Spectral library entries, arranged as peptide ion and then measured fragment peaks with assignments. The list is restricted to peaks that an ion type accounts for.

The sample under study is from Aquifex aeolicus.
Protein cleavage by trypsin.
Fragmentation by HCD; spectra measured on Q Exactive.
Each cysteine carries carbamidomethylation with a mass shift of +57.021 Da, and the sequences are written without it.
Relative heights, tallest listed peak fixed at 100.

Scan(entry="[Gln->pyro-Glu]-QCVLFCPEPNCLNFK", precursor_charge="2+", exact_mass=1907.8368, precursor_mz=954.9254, mz=np.array([199.108, 212.103, 213.160, 227.102, 228.134, 233.165, 244.075, 258.091, 261.159, 272.069, 294.180, 308.106, 343.143, 371.138, 387.133, 408.223, 421.190, 446.720, 456.227, 484.222, 521.309, 559.769, 598.227, 599.260, 603.292, 630.777, 631.290, 639.783, 681.339, 711.313, 746.328, 795.386, 871.345, 875.405, 892.433, 1003.468, 1021.477, 1100.518, 1101.507, 1118.529, 1260.548, 1261.534, 1278.559, 1408.604, 1425.629, 1538.716]), intensity=np.array([1, 1, 1, 2, 2, 2, 1, 1, 3, 18, 4, 6, 13, 100, 6, 6, 3, 1, 13, 67, 3, 5, 3, 3, 1, 2, 17, 9, 4, 3, 3, 2, 1, 5, 48, 3, 4, 2, 6, 80, 3, 9, 43, 1, 14, 1]), assignment=["internal PE-CO", "internal PN", "internal VL", "internal PE", "internal LN", "internal LF-CO", "a2", "internal CP", "internal LF", "b2", "y2", "internal FC", "a3", "b3", "internal CPE", "y3", "internal LFC", "y7^2", "a4", "b4", "y4", "y9^2", "internal PEPNC", "internal PNCLN", "a5", "y10-H2O^2", "b5", "y10^2", "y5", "internal PEPNCL", "internal PNCLNF", "y6", "b7-NH3", "y7-NH3", "y7", "y8-H2O", "y8", "y9-H2O", "y9-NH3", "y9", "y10-H2O", "y10-NH3", "y10", "y11-NH3", "y11", "y12"])
Match confidence: almost certain, 99%

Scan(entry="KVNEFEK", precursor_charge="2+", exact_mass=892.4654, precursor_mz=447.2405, mz=np.array([200.176, 210.161, 211.144, 228.171, 258.144, 276.155, 325.187, 343.162, 391.161, 423.224, 438.235, 438.728, 454.230, 471.258, 520.207, 552.266, 600.314, 601.302, 618.327, 649.285, 666.310, 719.373, 729.358, 730.343, 747.366, 765.378]), intensity=np.array([7, 5, 6, 6, 19, 15, 8, 15, 14, 29, 6, 65, 12, 12, 11, 8, 4, 8, 10, 9, 83, 6, 4, 9, 15, 100]), assignment=["a2", "b2-H2O", "b2-NH3", "b2", "y2-H2O", "y2", "b3-NH3", "internal VNE", "internal NEF", "y3", "precursor-H2O^2", "precursor-NH3^2", "b4-NH3", "b4", "internal NEFE", "y4", "b5-H2O", "b5-NH3", "b5", "y5-NH3", "y5", "a6", "b6-H2O", "b6-NH3", "b6", "y6"])
Match confidence: almost certain, 99%

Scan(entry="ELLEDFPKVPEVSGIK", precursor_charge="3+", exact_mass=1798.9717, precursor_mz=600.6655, mz=np.array([171.113, 187.107, 197.128, 199.107, 215.139, 225.123, 226.155, 227.102, 243.134, 245.076, 258.145, 325.223, 338.206, 358.160, 365.212, 404.250, 503.319, 527.318, 582.277, 632.355, 658.367, 713.878, 714.386, 722.886, 729.414, 779.430, 779.930, 828.486, 956.575, 1053.628]), intensity=np.array([6, 8, 37, 8, 77, 11, 53, 17, 38, 9, 7, 14, 14, 23, 27, 8, 9, 45, 6, 9, 21, 20, 20, 40, 100, 39, 46, 24, 12, 33]), assignment=["internal GI", "internal VS", "internal VP", "internal PE-CO", "a2", "b2-H2O", "internal PK", "internal PE", "b2", "internal ED", "internal SGI", "internal PKV", "b3-H2O", "internal LED", "y7^2", "y4", "y5", "y10^2", "b5-H2O", "y6", "y12^2", "y13-H2O^2", "y13-H2O^2 M+1", "y13^2", "y7", "y14^2", "y14^2 M+1", "y8", "y9", "y10"])
Match confidence: almost certain, 99%

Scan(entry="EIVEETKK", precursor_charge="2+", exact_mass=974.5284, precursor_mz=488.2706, mz=np.array([201.123, 212.139, 215.139, 225.123, 229.118, 230.150, 243.134, 275.208, 308.669, 324.191, 342.127, 342.201, 358.161, 358.203, 359.192, 360.140, 367.208, 376.255, 423.751, 453.233, 459.208, 479.266, 505.298, 616.327, 634.340, 715.399, 733.409, 829.431, 846.493]), intensity=np.array([7, 4, 93, 10, 12, 12, 41, 12, 5, 12, 3, 3, 4, 3, 3, 4, 28, 17, 6, 5, 4, 66, 26, 15, 71, 5, 100, 3, 4]), assignment=["internal VE-CO", "internal TK-H2O", "a2", "b2-H2O", "internal VE", "internal TK", "b2", "y2", "y5-H2O^2", "b3-H2O", "internal EET-H2O", "b3", "internal VEE", "y6-H2O^2", "internal ETK", "internal EET", "y6^2", "y3", "y7^2", "b4-H2O", "internal VEET", "precursor-H2O^2", "y4", "y5-H2O", "y5", "y6-H2O", "y6", "b7", "y7"])
Match confidence: almost certain, 99%